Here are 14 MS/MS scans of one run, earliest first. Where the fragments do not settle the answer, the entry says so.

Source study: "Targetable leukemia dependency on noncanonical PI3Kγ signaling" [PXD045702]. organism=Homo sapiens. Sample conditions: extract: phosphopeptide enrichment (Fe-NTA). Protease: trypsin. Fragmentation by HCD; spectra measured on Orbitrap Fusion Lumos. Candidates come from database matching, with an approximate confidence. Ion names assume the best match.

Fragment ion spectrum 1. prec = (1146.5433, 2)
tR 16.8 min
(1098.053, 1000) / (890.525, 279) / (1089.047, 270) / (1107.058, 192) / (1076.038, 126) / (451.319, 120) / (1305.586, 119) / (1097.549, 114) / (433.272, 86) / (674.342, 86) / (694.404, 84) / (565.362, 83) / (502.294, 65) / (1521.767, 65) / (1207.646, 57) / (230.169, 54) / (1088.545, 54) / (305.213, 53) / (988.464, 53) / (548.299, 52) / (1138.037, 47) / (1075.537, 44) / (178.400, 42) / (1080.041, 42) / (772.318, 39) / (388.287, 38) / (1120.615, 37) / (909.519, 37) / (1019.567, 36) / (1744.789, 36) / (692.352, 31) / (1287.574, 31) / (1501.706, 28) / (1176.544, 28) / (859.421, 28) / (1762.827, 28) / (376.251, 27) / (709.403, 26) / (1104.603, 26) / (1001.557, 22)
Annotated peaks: y(1)+ at 451.319, b(2)+ at 433.272, whole tag at 305.213, b(3)+ at 548.299, y(5)+ at 909.519, b(1)+ at 376.251, y(3)+ at 709.403
Best candidate: [TMTpro]-AGDTS[Phospho]DQEGHSLEEK[TMTpro] selected as M+1
Match confidence: 0.45
Competing matches: [TMTpro]-AGDT[Phospho]SDQEGHSLEEK[TMTpro] selected as M+1 - 0.20
The doubt is over which residue is modified.
Neutral mass: 2291.072 Da (M+1 peak)

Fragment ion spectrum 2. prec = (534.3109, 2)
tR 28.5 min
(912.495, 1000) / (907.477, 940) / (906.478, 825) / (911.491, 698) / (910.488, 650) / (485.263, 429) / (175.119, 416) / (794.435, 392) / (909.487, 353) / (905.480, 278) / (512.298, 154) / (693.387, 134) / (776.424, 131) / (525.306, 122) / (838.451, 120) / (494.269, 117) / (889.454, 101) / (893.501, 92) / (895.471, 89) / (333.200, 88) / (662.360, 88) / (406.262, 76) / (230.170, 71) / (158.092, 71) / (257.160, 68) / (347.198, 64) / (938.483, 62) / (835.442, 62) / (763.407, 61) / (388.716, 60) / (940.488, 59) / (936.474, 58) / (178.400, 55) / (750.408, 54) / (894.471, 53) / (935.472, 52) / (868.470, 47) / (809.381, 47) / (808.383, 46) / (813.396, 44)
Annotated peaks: y(1)+ at 175.119, b(5)+ at 794.435, b(4)+ at 693.387, b(5)-H2O+ at 776.424, parent-H2O++ at 525.306, b(6)+ at 893.501, y(6)+ at 662.360, b(1)+ at 406.262, y(1)-NH3+ at 158.092, y(2)-NH3+ at 257.160
Best candidate: [TMTpro]-TFS[Dehydrated]ATVR
Match confidence: 0.80
Neutral mass: 1066.607 Da

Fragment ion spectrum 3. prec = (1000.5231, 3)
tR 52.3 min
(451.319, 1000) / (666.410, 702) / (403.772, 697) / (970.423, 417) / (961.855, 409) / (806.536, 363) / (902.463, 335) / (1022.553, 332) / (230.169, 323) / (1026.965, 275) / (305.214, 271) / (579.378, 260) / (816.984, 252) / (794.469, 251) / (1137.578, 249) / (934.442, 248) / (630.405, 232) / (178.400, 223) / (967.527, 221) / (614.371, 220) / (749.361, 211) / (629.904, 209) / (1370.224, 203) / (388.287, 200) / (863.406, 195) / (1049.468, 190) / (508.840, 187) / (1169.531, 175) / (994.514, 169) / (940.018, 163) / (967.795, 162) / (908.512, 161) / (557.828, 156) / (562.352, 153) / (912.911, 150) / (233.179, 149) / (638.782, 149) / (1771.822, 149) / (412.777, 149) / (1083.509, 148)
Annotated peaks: y(1)+ at 451.319, y(3)+ at 666.410, b(2)-H3PO4++ at 403.772, b(2)-H3PO4+ at 806.536, y(6)+ at 1022.553, whole tag at 305.214, y(2)+ at 579.378, y(4)+ at 794.469, y(7)+ at 1137.578, b(6)-H3PO4++ isotope at 630.405, b(5)++ at 614.371, b(6)-H3PO4++ at 629.904, b(4)-H3PO4++ at 508.840, y(5)+ at 908.512, b(4)++ at 557.828, y(2)-NH3+ at 562.352
Best candidate: [TMTpro]-K[TMTpro]S[Phospho]PLIESTANMDNNQSQK[TMTpro] selected as M+2
Match confidence: 0.75
Competing matches: [TMTpro]-K[TMTpro]S[Phospho]PLIESTAN[Deamidated]MDNNQSQK[TMTpro] selected as M+1 - 0.25
Either deamidation, or the instrument picked a heavier isotope.
From protein: Protein phosphatase 1 regulatory subunit 12A (PPP1R12A, O14974)
Neutral mass: 2998.547 Da (M+2 peak)

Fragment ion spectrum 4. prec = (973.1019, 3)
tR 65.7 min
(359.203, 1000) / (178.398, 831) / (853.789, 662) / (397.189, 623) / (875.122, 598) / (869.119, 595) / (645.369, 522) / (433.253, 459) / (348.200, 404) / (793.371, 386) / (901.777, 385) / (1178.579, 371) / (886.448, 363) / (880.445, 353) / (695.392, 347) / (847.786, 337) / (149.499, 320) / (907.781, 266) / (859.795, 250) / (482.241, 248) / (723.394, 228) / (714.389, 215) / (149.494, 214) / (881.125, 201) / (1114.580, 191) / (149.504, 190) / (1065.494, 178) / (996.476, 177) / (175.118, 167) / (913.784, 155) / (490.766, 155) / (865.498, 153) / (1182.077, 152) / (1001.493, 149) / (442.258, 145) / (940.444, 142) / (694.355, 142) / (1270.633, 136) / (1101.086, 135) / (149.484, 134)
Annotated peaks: y(3)+ at 359.203, y(6)++ at 397.189, y(12)-H3PO4++ at 645.369, y(8)-H3PO4++ at 433.253, y(6)-H3PO4++ at 348.200, y(6)+ at 793.371, b(9)-H3PO4+ at 1178.579, y(6)-H3PO4+ at 695.392, y(8)++ at 482.241, b(8)-H3PO4+ at 1065.494, b(7)+ at 996.476, y(1)+ at 175.118, y(9)-H3PO4++ at 490.766, y(8)-H3PO4+ at 865.498, parent-H3PO4+++ at 940.444, y(12)++ at 694.355
Best candidate: [TMTpro]-AGM[Oxidation]SSNQS[Phospho]ISS[Phospho]PVLDAVPRT[Phospho]PSR
Match confidence: 0.35
Competing matches: [TMTpro]-AGM[Oxidation]SSNQSIS[Phospho]S[Phospho]PVLDAVPRT[Phospho]PSR - 0.25; [TMTpro]-AGM[Oxidation]S[Phospho]SNQSISS[Phospho]PVLDAVPRT[Phospho]PSR - 0.15; [TMTpro]-AGM[Oxidation]SS[Phospho]NQSISS[Phospho]PVLDAVPRT[Phospho]PSR - 0.10
The doubt is over which residue is modified.
Neutral mass: 2916.284 Da

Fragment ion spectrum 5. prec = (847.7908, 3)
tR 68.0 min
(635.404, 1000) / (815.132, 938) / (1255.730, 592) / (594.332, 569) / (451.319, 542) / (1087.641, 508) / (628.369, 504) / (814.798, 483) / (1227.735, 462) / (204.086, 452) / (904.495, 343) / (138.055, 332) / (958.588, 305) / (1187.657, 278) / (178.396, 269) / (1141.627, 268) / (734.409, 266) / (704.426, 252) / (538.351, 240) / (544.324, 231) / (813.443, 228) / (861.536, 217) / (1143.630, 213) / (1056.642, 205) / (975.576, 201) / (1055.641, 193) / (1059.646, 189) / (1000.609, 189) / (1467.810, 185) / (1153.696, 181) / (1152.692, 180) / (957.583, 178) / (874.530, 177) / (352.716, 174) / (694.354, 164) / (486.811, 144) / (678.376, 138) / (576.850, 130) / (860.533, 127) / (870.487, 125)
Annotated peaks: y(3)+ at 635.404, parent-H3PO4+++ isotope at 815.132, b(9)+ at 1255.730, y(9)-H3PO4++ at 594.332, y(1)+ at 451.319, b(7)+ at 1087.641, b(9)++ at 628.369, parent-H3PO4+++ at 814.798, a(9)+ at 1227.735, b(15)-H3PO4++ at 904.495, y(9)-H3PO4+ at 1187.657, b(11)++ at 734.409, y(4)-H3PO4+ at 704.426, y(2)+ at 538.351, b(7)++ at 544.324, b(13)++ at 813.443, y(7)-H3PO4+ at 975.576, a(7)+ at 1059.646, b(6)+ at 1000.609, b(11)+ at 1467.810, y(6)-H3PO4+ at 874.530, y(4)-H3PO4++ at 352.716, y(11)-H3PO4++ at 678.376
Best candidate: [TMTpro]-RELPSLSPAPDTGLS[Phospho]PSK[TMTpro] selected as M+1
Match confidence: 0.99
Bonds covered: 8 of 17
From protein: Phosphatidylinositol 4-kinase beta (PI4KB, Q9UBF8)
Neutral mass: 2540.351 Da (M+1 peak)
Stretches of unproven order: R1-L6, P8-A9, P10-D11, T12-G13, L14-S15

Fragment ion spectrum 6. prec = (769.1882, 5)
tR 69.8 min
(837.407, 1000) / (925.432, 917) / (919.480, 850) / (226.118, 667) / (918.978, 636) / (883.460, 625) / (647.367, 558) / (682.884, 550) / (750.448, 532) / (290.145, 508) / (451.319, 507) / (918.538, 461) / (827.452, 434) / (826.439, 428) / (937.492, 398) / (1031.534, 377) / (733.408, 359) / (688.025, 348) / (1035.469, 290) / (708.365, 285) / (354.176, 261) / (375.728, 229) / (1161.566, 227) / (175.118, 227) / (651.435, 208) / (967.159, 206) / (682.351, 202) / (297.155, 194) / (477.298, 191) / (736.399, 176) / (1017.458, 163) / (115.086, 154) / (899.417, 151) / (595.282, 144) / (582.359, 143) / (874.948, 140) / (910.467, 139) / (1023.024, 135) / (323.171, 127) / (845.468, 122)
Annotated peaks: b(6)-H2O+ at 925.432, y(17)++ isotope at 919.480, int PQ at 226.118, y(17)++ at 918.978, y(16)++ at 883.460, b(4)-H3PO4+ at 647.367, y(12)++ at 682.884, y(2)+ at 290.145, y(15)++ at 826.439, y(19)++ at 1031.534, y(13)++ at 733.408, y(19)+++ at 688.025, y(1)+ at 175.118, int PQA at 297.155, b(2)+ at 477.298, y(16)-NH3++ at 874.948, y(17)-NH3++ at 910.467, y(19)-NH3++ at 1023.024, int PPQ at 323.171, b(6)-H3PO4+ at 845.468
Best candidate: [TMTpro]-TAST[Phospho]PTPPQTGGGLEPQANGETPQVAVIVRPDDR selected as M+1
Match confidence: 0.55
Competing matches: [TMTpro]-TAS[Phospho]TPTPPQTGGGLEPQANGETPQVAVIVRPDDR selected as M+1 - 0.30
The doubt is over which residue is modified.
From protein: Eukaryotic translation initiation factor 4 gamma 1 (EIF4G1, Q04637)
Neutral mass: 3840.905 Da (M+1 peak)

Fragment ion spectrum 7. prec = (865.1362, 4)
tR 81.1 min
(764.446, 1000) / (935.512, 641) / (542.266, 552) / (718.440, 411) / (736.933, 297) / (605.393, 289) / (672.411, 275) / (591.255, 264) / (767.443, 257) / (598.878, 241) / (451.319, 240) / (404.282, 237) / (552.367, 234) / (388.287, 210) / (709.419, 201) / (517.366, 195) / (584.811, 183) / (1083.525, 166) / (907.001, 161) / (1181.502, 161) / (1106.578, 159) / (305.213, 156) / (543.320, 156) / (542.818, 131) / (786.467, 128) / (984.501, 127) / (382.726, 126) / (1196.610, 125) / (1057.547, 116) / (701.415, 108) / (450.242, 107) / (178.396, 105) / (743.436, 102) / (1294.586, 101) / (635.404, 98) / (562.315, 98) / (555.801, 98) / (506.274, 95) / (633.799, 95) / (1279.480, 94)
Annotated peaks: y(4)+ at 764.446, y(12)-H3PO4++ at 935.512, y(7)++ at 736.933, y(6)++ at 672.411, y(5)++ at 598.878, y(1)+ at 451.319, b(1)+ at 404.282, y(2)+ at 552.367, int EFK[TMTpro] at 709.419, b(2)+ at 517.366, y(11)-H3PO4++ at 907.001, whole tag at 305.213, y(8)++ at 786.467, y(12)++ at 984.501, y(4)++ at 382.726, b(4)-H3PO4+ at 701.415, b(8)-H3PO4+ at 1279.480
Best candidate: [TMTpro]-VIS[Phospho]DS[Phospho]ES[Phospho]DIGGS[Phospho]DVEFK[TMTpro]PDTK[TMTpro]
Match confidence: 0.95
Bonds covered: 10 of 20
From protein: DNA mismatch repair protein Msh6 (MSH6, P52701)
Neutral mass: 3456.516 Da
Stretches of unproven order: S3-I9, G10-D13, P18-D19

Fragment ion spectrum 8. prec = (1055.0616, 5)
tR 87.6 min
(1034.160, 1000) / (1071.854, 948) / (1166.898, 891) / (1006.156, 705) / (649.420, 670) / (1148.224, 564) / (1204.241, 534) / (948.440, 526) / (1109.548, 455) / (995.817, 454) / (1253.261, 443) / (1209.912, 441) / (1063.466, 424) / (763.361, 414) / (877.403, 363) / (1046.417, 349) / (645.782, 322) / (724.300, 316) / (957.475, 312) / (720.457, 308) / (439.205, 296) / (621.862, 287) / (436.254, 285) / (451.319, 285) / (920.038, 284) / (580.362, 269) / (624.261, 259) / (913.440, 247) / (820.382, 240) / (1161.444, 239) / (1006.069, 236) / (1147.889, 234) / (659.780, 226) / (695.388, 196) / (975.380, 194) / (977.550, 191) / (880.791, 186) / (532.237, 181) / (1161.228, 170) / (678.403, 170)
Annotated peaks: y(21)+++ at 1034.160, y(22)+++ at 1071.854, y(25)+++ at 1166.898, y(24)+++ isotope at 1148.224, b(7)-H3PO4+ at 948.440, y(23)+++ at 1109.548, y(20)+++ at 995.817, y(26)+++ at 1209.912, b(8)-H3PO4+ at 1063.466, b(4)-H3PO4+ at 763.361, b(6)-H3PO4+ at 877.403, b(7)+ at 1046.417, y(19)+++ at 957.475, y(5)++ at 621.862, b(1)+ at 436.254, y(1)+ at 451.319, y(10)++ at 920.038, y(2)+ at 580.362, b(5)-H3PO4+ at 820.382, b(8)+ at 1161.444, y(24)+++ at 1147.889, y(3)+ at 695.388, b(6)+ at 975.380, y(11)++ at 977.550, y(17)+++ at 880.791, y(6)++ at 678.403
Best candidate: [TMTpro]-MES[Phospho]EGGADDS[Phospho]AEEGDLLDDDDNEDRGDDQLELIK[TMTpro]DDEK[TMTpro] selected as M+1
Match confidence: 0.95
Bonds covered: 20 of 37
From protein: Heterogeneous nuclear ribonucleoproteins C1/C2 (HNRNPC, P07910)
Neutral mass: 5270.272 Da (M+1 peak)
Stretches of unproven order: E2-G6, D9-E12, N22-D27, Q29-L32, K34-D35

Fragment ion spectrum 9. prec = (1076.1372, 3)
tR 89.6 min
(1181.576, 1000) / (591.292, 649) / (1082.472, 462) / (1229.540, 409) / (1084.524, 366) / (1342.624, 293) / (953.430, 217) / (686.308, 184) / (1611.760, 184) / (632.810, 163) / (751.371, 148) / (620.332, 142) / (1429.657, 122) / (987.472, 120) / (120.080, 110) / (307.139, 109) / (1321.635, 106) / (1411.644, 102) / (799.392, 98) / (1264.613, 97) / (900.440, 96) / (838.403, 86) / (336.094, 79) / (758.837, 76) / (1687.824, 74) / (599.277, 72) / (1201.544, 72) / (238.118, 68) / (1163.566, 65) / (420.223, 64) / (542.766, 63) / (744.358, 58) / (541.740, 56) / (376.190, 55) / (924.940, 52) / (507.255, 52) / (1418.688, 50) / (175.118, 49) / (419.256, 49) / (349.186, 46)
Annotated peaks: y(11)+ at 1181.576, y(11)++ at 591.292, b(7)+ at 1082.472, b(8)+ at 1229.540, y(10)+ at 1084.524, b(9)+ at 1342.624, b(6)+ at 953.430, y(6)+ at 686.308, b(12)-H3PO4+ at 1611.760, y(12)-H3PO4++ at 632.810, b(4)+ at 751.371, b(3)+ at 620.332, b(10)+ at 1429.657, y(9)+ at 987.472, immonium F at 120.080, y(13)-H3PO4+ at 1321.635, b(10)-H2O+ at 1411.644, y(7)+ at 799.392, y(12)-H3PO4+ at 1264.613, y(8)+ at 900.440, b(5)+ at 838.403, int PGT[Phospho] at 336.094, y(14)++ at 758.837, y(5)+ at 599.277, a(8)+ at 1201.544, y(11)-H2O+ at 1163.566, y(10)++ at 542.766, y(14)-H3PO4+ at 1418.688, y(1)+ at 175.118, b(1)+ at 419.256
Best candidate: [TMTpro]-NSNMSDEFISLS[Phospho]PGT[Phospho]PPSTLSSSSYR selected as M+1
Match confidence: 0.98
Bonds covered: 18 of 25
From protein: BRCA1-associated RING domain protein 1 (BARD1, Q99728)
Neutral mass: 3225.390 Da (M+1 peak)
Stretches of unproven order: S2-N3, L11-S12, P13-T15, S22-Y25

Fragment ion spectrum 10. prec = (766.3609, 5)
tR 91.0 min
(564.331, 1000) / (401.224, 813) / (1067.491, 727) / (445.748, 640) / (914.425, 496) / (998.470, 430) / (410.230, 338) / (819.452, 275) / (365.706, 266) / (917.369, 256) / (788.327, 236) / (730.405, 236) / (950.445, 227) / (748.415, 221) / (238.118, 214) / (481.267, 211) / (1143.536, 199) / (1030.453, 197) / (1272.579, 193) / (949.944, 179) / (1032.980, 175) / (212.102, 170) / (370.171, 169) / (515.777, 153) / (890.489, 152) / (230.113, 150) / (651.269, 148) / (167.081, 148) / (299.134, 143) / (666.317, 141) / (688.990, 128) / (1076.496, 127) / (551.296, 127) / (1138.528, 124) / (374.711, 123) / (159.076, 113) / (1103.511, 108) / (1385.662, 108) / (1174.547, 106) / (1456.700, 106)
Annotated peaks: b(3)+ at 564.331, y(17)++ at 914.425, y(19)++ at 998.470, b(6)+ at 819.452, y(7)+ at 917.369, y(6)+ at 788.327, b(5)-H2O+ at 730.405, y(18)++ isotope at 950.445, b(5)+ at 748.415, y(9)+ at 1143.536, y(8)+ at 1030.453, y(10)+ at 1272.579, y(18)++ at 949.944, y(20)-H3PO4++ at 1032.980, int SAA-H2O at 212.102, b(7)+ at 890.489, int SAA at 230.113, y(5)+ at 651.269, y(21)-H3PO4++ at 1076.496, int SA at 159.076, y(11)+ at 1385.662, y(12)+ at 1456.700
Best candidate: [TMTpro]-STAPSAAASASASAAASS[Phospho]PAGGGAEALELLEHC[Carbamidomethyl]GVC[Carbamidomethyl]R selected as M+1
Match confidence: 0.75
Competing matches: [TMTpro]-STAPSAAAS[Phospho]ASASAAASSPAGGGAEALELLEHC[Carbamidomethyl]GVC[Carbamidomethyl]R selected as M+1 - 0.10
The doubt is over which residue is modified.
From protein: Transcription intermediary factor 1-beta (TRIM28, Q13263)
Neutral mass: 3826.768 Da (M+1 peak)

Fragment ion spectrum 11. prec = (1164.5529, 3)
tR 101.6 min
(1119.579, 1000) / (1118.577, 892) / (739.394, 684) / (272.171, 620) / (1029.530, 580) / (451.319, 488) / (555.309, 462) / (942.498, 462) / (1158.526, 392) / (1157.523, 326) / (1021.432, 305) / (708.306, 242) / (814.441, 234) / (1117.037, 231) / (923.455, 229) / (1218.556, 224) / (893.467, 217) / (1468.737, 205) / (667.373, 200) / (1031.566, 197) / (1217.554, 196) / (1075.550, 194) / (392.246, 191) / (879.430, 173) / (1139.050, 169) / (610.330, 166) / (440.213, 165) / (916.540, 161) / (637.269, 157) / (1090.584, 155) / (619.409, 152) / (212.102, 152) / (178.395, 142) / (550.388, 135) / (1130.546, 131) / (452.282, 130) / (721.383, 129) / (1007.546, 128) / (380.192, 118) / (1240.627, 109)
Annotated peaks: y(11)-H3PO4+ at 1119.579, b(8)+ at 1118.577, b(4)+ at 739.394, y(2)+ at 272.171, b(2)+ at 555.309, y(9)+ at 1021.432, y(6)+ at 708.306, y(9)-H3PO4+ at 923.455, y(11)+ isotope at 1218.556, b(6)+ at 893.467, y(11)+ at 1217.554, b(1)+ at 392.246, y(6)-H3PO4+ at 610.330, y(5)+ at 637.269, a(8)+ at 1090.584, b(4)-H2O+ at 721.383, int PGPQ at 380.192
Best candidate: [TMTpro]-SYPSPGPQPPGPSWTATFDPVPTDAPTS[Phospho]PR
Match confidence: 0.85
Bonds covered: 10 of 29
From protein: Serine/threonine-protein phosphatase 6 regulatory subunit 1 (PPP6R1, Q9UPN7)
Neutral mass: 3490.637 Da
Specificity: one end was not made by the enzyme
Stretches of unproven order: P3-S4, P5-G6, P7-Q8, P9-D19, P20-V21, P22-D24, P26-S28, P29-R30

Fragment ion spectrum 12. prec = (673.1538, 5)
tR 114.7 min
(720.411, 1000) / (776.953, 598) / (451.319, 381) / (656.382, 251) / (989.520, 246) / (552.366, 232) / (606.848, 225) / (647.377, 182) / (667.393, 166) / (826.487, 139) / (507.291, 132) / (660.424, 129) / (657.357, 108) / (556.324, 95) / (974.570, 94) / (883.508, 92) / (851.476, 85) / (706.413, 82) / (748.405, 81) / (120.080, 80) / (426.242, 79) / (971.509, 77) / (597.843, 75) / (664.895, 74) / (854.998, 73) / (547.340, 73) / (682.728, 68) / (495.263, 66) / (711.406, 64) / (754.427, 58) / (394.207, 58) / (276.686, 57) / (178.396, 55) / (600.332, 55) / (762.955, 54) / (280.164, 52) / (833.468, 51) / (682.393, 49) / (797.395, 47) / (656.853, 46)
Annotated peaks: b(10)++ at 720.411, b(11)++ at 776.953, y(1)+ at 451.319, b(9)++ at 656.382, y(2)+ at 552.366, b(8)++ at 606.848, b(9)-H2O++ at 647.377, y(3)+ at 667.393, b(12)++ at 826.487, b(3)+ at 660.424, b(7)++ at 556.324, b(14)++ at 883.508, y(5)+ at 851.476, y(5)++ at 426.242, b(8)-H2O++ at 597.843, b(13)++ at 854.998, b(2)+ at 547.340, b(10)-H2O++ at 711.406, y(4)+ at 754.427, y(2)++ at 276.686, y(5)-H2O+ at 833.468
Best candidate: [TMTpro]-ELLVSQHTVQLVGGLS[Phospho]PLSS[Phospho]PSDTK[TMTpro] selected as M+1
Match confidence: 0.60
Competing matches: [TMTpro]-ELLVSQHTVQLVGGLS[Phospho]PLS[Phospho]SPSDTK[TMTpro] selected as M+1 - 0.20; [TMTpro]-ELLVSQHTVQLVGGLSPLS[Phospho]S[Phospho]PSDTK[TMTpro] selected as M+1 - 0.15
The doubt is over which residue is modified.
From protein: Apoptotic chromatin condensation inducer in the nucleus (ACIN1, Q9UKV3)
Neutral mass: 3360.733 Da (M+1 peak)

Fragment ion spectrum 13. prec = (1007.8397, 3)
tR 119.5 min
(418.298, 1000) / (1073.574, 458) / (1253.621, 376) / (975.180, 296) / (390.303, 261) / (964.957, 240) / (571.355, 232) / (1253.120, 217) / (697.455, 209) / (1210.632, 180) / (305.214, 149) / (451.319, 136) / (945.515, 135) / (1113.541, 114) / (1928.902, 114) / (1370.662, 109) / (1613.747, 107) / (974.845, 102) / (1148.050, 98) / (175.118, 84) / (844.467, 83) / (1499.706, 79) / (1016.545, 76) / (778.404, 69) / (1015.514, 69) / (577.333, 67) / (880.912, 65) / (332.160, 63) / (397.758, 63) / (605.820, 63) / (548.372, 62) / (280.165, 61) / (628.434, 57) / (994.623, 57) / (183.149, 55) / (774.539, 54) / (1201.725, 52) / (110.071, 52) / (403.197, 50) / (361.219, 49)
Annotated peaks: b(1)+ at 418.298, y(10)+ at 1073.574, y(23)-H3PO4++ isotope at 1253.621, parent-H3PO4+++ isotope at 975.180, a(1)+ at 390.303, y(17)++ at 964.957, y(5)+ at 571.355, y(23)-H3PO4++ at 1253.120, b(4)-H3PO4+ at 697.455, y(11)+ at 1210.632, whole tag at 305.214, y(8)+ at 945.515, y(20)++ at 1113.541, y(17)+ at 1928.902, y(12)+ at 1370.662, y(14)+ at 1613.747, parent-H3PO4+++ at 974.845, y(21)-H3PO4++ at 1148.050, y(1)+ at 175.118, y(7)+ at 844.467, y(13)+ at 1499.706, y(9)+ at 1016.545, y(15)++ at 880.912, y(11)++ at 605.820, b(3)+ at 628.434, b(7)-H3PO4+ at 994.623, immonium H at 110.071, int SPAF at 403.197, y(3)+ at 361.219
Best candidate: [TMTpro]-IPIS[Phospho]PISPAFNEC[Carbamidomethyl]HGATC[Carbamidomethyl]LPLSVR selected as M+1
Match confidence: 0.98
Bonds covered: 16 of 23
From protein: Abnormal spindle-like microcephaly-associated protein (ASPM, Q8IZT6)
Neutral mass: 3020.497 Da (M+1 peak)
Stretches of unproven order: P2-I3, P5-S7, P8-A9, C18-L19, P20-L21, S22-V23

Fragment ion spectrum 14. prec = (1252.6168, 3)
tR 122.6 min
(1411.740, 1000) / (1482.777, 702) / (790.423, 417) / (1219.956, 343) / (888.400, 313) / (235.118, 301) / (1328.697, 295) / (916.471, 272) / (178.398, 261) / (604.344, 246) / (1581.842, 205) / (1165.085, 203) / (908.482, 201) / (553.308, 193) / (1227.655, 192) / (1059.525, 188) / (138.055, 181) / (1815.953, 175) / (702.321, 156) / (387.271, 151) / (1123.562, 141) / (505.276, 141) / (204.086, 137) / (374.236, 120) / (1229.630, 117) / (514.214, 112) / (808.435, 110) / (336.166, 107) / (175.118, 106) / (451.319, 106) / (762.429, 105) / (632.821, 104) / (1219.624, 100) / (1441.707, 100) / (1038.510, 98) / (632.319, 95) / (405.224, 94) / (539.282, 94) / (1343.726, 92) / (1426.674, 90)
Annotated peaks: y(13)+ at 1411.740, y(14)+ at 1482.777, b(4)-H3PO4+ at 790.423, parent-H3PO4+++ isotope at 1219.956, b(4)+ at 888.400, int PH at 235.118, b(10)-H3PO4+ at 1328.697, y(8)+ at 916.471, b(3)-H3PO4+ at 604.344, y(15)+ at 1581.842, y(22)++ at 1165.085, y(17)++ at 908.482, y(11)+ at 1227.655, b(7)-H3PO4+ at 1059.525, y(17)+ at 1815.953, b(3)+ at 702.321, y(3)+ at 387.271, b(19)-H3PO4++ at 1123.562, b(2)-H3PO4+ at 505.276, b(9)-H3PO4+ at 1229.630, int PDTAE at 514.214, y(1)+ at 175.118, parent-H3PO4+++ at 1219.624, b(17)-H3PO4++ at 1038.510, int PHVA at 405.224, int PGDGLV at 539.282, b(10)+ at 1426.674
Best candidate: [TMTpro]-S[Phospho]MVWPGDGLVPDTAEPHVAPSPTLPSTEDVIR selected as M+1
Match confidence: 0.90
Bonds covered: 11 of 31
From protein: ARF GTPase-activating protein GIT2 (GIT2, Q14161)
Neutral mass: 3754.829 Da (M+1 peak)
Stretches of unproven order: S1-V3, P5-V10, P11-E15, P16-H17, P20-S21, P22-L24, P25-D29, V30-I31